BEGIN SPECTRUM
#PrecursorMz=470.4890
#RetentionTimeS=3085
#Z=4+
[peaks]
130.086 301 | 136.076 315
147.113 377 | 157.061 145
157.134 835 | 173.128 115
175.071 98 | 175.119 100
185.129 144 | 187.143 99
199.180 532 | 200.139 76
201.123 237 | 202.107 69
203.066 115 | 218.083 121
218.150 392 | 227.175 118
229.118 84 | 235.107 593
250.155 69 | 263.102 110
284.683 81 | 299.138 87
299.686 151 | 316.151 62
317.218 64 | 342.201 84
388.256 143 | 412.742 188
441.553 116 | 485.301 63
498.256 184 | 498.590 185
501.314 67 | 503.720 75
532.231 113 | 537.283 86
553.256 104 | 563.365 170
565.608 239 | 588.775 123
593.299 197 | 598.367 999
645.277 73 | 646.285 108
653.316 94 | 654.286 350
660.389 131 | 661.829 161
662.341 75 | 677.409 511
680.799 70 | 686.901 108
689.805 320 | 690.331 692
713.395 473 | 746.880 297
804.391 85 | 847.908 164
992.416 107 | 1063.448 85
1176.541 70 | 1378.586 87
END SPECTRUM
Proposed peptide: ALSDLGHYREAYDAVAK
Match probability: 99%
Other candidates: -
Molecular formula: C83H127N23O27; Theoretical neutral mass: 1877.9272 Da; Matched intensity: 42%; Cleavages seen: 10 of 16; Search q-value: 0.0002; Source protein: C3H1-type domain-containing protein (Zc3h7a, Q3UBH9); Residues: 132-148; Protein's organism: Mus musculus
Labelled peaks:
| m/z | ion |
|---|---|
| 157.134 | a2 |
| 690.331 | y12++ |
| 218.150 | y2 |
| 147.113 | y1 |
| 136.076 | imm. Y |
| 130.086 | y1-NH3 |
| 746.880 | y13++ |
| 565.608 | y15+++ |
| 201.123 | y2-NH3 |
| 593.299 | y10++ |
| 498.590 | y13+++ M+1 |
| 498.256 | y13+++ |
| 847.908 | y15++ |
| 661.829 | y11++ |
| 185.129 | b2 |
| 388.256 | y4 |
| 441.553 | y11+++ |
| 653.316 | y11-NH3++ |
| 804.391 | y14++ |
| 200.139 | y2-H2O |
| 317.218 | y3 |
| 316.151 | internal LSD |

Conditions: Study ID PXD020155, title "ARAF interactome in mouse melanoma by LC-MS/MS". Derived from Mus musculus. The sample: strain: NRAS-mutated mouse melanoma cells; material: cultured melanoma cells; medium: HAM F-12 with 10% fetal bovine serum; extract: anti-ARAF immunoprecipitation, on-bead tryptic digest. The proteins underwent trypsin digestion. MS/MS on Q Exactive HF-X, fragmentation by HCD.